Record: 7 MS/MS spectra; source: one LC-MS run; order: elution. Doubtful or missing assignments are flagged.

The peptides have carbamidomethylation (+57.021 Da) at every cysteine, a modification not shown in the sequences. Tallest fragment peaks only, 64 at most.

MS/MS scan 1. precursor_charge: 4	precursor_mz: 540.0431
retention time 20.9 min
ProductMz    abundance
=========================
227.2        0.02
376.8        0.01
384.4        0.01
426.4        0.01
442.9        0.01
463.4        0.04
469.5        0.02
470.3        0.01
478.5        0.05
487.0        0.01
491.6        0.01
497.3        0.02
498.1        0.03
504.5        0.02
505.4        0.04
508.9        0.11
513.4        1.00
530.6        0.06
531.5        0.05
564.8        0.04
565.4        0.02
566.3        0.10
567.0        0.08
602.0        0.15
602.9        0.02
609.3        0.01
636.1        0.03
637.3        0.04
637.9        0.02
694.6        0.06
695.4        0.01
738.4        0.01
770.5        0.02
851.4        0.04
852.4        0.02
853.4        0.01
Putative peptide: KAAILN(deam)SANAAAANTTAKPETK [likely, 65%] / KAAILNSAN(deam)AAAANTTAKPETK [long shot, 15%]
Same sequence; the site is what is uncertain.
Peaks accounted for for the first candidate: 566.3 is y11(2+); 602.0 is y12(2+); 637.3 is y13(2+); 694.6 is y14(2+); 463.4 is y14(3+); 478.5 is b10(2+); 513.4 is b11(2+)

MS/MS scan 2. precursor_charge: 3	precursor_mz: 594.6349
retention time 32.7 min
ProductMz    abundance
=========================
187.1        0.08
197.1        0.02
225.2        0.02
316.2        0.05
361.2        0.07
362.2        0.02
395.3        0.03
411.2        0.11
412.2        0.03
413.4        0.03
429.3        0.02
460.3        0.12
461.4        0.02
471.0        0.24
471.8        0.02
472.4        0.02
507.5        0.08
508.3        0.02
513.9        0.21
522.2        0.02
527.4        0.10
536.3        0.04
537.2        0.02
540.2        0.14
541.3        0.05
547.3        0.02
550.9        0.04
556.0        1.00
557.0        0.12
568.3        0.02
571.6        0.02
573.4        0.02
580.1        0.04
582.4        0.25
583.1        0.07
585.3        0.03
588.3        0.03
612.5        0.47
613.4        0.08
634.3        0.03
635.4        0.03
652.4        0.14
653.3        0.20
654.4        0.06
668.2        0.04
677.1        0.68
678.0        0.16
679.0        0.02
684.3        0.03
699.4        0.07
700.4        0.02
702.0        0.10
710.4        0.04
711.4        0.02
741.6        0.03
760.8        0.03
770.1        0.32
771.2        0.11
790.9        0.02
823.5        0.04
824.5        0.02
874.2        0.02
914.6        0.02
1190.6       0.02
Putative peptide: ELGEELGLDHDLVWR at M+1 [near certain, 99%]
Share of listed intensity explained: 70%
Peaks accounted for: 361.2 is y2; 460.3 is y3; 573.4 is y4; 471.0 is y7(2+); 527.4 is y8(2+); 556.0 is y9(2+); 612.5 is y10(2+); 677.1 is y11(2+); 741.6 is y12(2+); 770.1 is y13(2+); 513.9 is y13(3+); 225.2 is b2-H2O; 411.2 is b4-H2O; 540.2 is b5-H2O; 653.3 is b6-H2O; 710.4 is b7-H2O; 823.5 is b8-H2O; 652.4 is b12-H2O(2+); 702.0 is b13-H2O(2+); 362.2 is y2 iso1; 412.2 is b4-H2O iso1; 461.4 is y3 iso1; 541.3 is b5-H2O iso1; 654.4 is b6-H2O iso1; 711.4 is b7-H2O iso1; 824.5 is b8-H2O iso1

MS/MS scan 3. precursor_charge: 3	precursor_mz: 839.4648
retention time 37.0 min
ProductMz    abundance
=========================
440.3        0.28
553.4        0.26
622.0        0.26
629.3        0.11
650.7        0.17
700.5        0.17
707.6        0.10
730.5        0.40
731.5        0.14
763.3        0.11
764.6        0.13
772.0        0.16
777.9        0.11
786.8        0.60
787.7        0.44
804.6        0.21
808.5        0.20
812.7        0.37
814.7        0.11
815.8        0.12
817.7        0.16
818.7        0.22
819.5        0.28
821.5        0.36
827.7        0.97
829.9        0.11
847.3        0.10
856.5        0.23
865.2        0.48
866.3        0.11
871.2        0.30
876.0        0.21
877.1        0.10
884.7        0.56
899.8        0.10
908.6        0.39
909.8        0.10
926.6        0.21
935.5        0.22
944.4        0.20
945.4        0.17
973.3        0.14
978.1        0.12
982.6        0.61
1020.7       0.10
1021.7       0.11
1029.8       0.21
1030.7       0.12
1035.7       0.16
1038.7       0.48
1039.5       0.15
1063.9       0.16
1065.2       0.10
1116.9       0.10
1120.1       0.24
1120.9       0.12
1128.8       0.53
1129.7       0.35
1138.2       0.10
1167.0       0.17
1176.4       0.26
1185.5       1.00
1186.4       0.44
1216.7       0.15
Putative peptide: AIVGVLFSGGSLDGPGGSTITQQLIK at M+1 [very likely, 90%]
Share of listed intensity explained: 42%
Peaks accounted for: 629.3 is y5; 730.5 is y6; 622.0 is y12(2+); 650.7 is y13(2+); 764.6 is y15(2+); 865.2 is y18(2+); 908.6 is y19(2+); 1038.7 is y21(2+); 1116.9 is y23(2+); 440.3 is b5; 553.4 is b6; 700.5 is b7; 1216.7 is b13; 786.8 is b18(2+); 1128.8 is b24(2+); 1185.5 is b25(2+); 926.6 is y8-H2O; 884.7 is b20-H2O(2+); 944.4 is b21(2+) or y8; 731.5 is y6 iso1

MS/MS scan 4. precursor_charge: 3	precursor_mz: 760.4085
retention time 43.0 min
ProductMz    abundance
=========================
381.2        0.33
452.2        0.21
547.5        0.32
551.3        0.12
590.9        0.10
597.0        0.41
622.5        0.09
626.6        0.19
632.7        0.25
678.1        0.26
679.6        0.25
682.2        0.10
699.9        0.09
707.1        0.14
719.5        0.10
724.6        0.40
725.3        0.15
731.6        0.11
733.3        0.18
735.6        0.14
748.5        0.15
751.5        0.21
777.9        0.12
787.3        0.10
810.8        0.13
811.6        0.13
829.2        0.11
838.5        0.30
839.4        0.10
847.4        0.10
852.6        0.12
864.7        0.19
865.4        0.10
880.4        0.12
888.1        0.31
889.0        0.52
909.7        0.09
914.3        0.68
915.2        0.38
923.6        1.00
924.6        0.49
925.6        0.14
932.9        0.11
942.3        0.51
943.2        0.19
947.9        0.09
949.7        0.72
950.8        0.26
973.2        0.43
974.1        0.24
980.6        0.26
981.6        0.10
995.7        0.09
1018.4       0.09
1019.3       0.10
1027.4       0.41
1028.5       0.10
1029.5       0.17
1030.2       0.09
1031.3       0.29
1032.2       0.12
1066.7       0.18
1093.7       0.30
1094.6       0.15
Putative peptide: IGIASQALGIAQGAFEEAVAYAK at M+1 [very likely, 90%]
Share of listed intensity explained: 32%
Peaks accounted for: 381.2 is y3; 452.2 is y4; 551.3 is y5; 622.5 is y6; 751.5 is y7; 880.4 is y8; 1027.4 is y9; 678.1 is y13(2+); 811.6 is b9; 995.7 is b11; 590.9 is b13(2+); 626.6 is b14(2+); 699.9 is b15(2+); 829.2 is b17(2+); 864.7 is b18(2+); 914.3 is b19(2+); 949.7 is b20(2+); 1031.3 is b21(2+); 1066.7 is b22(2+); 1028.5 is y9 iso1

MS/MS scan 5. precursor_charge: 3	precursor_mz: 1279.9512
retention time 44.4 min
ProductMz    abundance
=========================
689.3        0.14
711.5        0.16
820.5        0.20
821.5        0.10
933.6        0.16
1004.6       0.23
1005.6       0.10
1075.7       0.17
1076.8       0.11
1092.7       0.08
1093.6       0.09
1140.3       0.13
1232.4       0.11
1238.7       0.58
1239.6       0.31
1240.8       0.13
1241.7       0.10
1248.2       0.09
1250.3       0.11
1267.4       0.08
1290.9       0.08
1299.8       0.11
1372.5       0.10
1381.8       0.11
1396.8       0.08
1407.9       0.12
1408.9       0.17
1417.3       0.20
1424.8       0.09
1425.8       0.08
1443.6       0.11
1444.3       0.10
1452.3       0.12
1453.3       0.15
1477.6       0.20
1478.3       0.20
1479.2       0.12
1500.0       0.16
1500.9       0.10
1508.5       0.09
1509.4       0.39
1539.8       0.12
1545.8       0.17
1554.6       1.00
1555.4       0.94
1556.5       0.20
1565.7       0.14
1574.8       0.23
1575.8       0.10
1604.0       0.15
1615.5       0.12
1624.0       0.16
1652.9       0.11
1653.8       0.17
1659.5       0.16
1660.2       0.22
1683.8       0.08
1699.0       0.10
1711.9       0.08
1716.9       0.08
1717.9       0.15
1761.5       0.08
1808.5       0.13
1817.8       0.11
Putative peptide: AVAEASTVPDESIHNMPFEVTADSVYAAIMVADSLGK at M+2 [toss-up, 55%] / AVAEASTVPDESIHN(deam)MPFEVTADSVYAAIMVADSLGK at M+1 [toss-up, 45%]
Deamidation and a 13C precursor both add about 1 Da.
Peaks accounted for for the first candidate: 820.5 is y8; 933.6 is y9; 1004.6 is y10; 1075.7 is y11; 1238.7 is y12; 1424.8 is y14; 1539.8 is y15; 1711.9 is y17; 1092.7 is y21(2+); 1554.6 is y29(2+); 1604.0 is y30(2+); 1652.9 is b16; 1250.3 is b24(2+); 1299.8 is b25(2+); 1452.3 is b28(2+); 1624.0 is b31(2+); 1659.5 is b32(2+); 1716.9 is b33(2+); 711.5 is b8-H2O; 1140.3 is b22-H2O(2+); 1290.9 is b25-H2O(2+); 821.5 is y8 iso1; 1005.6 is y10 iso1; 1076.8 is y11 iso1; 1239.6 is y12 iso1; 1425.8 is y14 iso1

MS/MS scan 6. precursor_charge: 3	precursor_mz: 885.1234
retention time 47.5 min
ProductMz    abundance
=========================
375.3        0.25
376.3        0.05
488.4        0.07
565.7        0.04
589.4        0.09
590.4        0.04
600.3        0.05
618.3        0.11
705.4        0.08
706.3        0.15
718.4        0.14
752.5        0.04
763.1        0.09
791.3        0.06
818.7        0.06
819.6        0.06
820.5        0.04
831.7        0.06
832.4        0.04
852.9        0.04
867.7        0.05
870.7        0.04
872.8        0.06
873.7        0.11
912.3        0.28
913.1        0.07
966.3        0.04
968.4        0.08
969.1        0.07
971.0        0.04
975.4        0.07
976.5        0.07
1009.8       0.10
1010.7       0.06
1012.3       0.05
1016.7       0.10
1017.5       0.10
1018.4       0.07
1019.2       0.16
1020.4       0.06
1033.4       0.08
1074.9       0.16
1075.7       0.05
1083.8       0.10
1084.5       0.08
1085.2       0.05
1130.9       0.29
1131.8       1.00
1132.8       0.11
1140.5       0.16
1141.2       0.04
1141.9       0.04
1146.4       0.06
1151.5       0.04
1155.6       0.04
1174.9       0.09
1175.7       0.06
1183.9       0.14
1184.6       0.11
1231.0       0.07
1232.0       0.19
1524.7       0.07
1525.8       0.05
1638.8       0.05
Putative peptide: DTGACISPFN(deam)SFLLLQGLETLSLR [likely, 80%] / DTGACISPFNSFLLLQ(deam)GLETLSLR [long shot, 10%]
Same sequence; the site is what is uncertain.
Peaks accounted for for the first candidate: 375.3 is y3; 488.4 is y4; 589.4 is y5; 718.4 is y6; 831.7 is y7; 1016.7 is y9; 975.4 is y17(2+); 618.3 is b6; 705.4 is b7; 1151.5 is b11; 706.3 is b13(2+); 1524.7 is b14; 763.1 is b14(2+); 819.6 is b15(2+); 912.3 is b17(2+); 1083.8 is b20(2+); 1140.5 is b21(2+); 1183.9 is b22(2+); 1009.8 is y18-H2O(2+); 600.3 is b6-H2O; 1174.9 is b22-H2O(2+); 376.3 is y3 iso1; 590.4 is y5 iso1; 1525.8 is b14 iso1

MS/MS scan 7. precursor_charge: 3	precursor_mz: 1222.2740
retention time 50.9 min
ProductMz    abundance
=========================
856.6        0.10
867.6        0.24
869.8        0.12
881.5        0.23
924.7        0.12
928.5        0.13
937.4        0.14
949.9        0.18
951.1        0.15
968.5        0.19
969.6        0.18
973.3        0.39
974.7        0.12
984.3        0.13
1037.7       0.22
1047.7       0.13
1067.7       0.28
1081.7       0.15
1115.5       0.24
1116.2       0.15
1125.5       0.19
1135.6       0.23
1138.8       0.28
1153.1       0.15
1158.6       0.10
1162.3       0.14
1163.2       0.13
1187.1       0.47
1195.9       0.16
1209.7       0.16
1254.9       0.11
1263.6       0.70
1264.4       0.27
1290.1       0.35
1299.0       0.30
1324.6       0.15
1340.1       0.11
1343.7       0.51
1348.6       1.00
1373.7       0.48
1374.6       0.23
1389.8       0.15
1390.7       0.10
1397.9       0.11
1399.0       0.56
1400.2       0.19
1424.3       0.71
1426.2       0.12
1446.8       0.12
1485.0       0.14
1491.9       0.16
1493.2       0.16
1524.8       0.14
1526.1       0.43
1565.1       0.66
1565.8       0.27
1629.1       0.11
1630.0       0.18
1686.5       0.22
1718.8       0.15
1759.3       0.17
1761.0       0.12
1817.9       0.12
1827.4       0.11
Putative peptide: EHLEETIASLEHGN(deam)EALAFSSGMAAVTALFELFK at M+1 [toss-up, 55%] / EHLEETIASLEHGNEALAFSSGMAAVTALFELFK at M+2 [long shot, 35%]
Deamidation and a 13C precursor both add about 1 Da.
Peaks accounted for for the first candidate: 867.6 is y7; 968.5 is y8; 1067.7 is y9; 1138.8 is y10; 1209.7 is y11; 1485.0 is y14; 1718.8 is y16; 1389.8 is b12; 1446.8 is b13; 881.5 is b16(2+); 973.3 is b18(2+); 1263.6 is b24(2+); 1299.0 is b25(2+); 1348.6 is b26(2+); 1399.0 is b27(2+); 1565.1 is b30(2+); 1290.1 is b25-H2O(2+); 1397.9 is y13 or y27-H2O(2+); 1390.7 is b12 iso1

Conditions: Species of origin: Eubacterium limosum. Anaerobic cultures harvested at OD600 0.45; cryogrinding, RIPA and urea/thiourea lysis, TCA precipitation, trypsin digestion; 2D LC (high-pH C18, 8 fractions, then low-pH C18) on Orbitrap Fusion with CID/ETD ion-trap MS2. Experimental condition: strain: ATCC 8486; material: cells; medium: defined medium with 50 mM proline betaine; treatment: growth substrate proline betaine. Enzyme: trypsin. Note that the instrument was Orbitrap Fusion. MS2 resolution: low (0.5 m/z tolerance).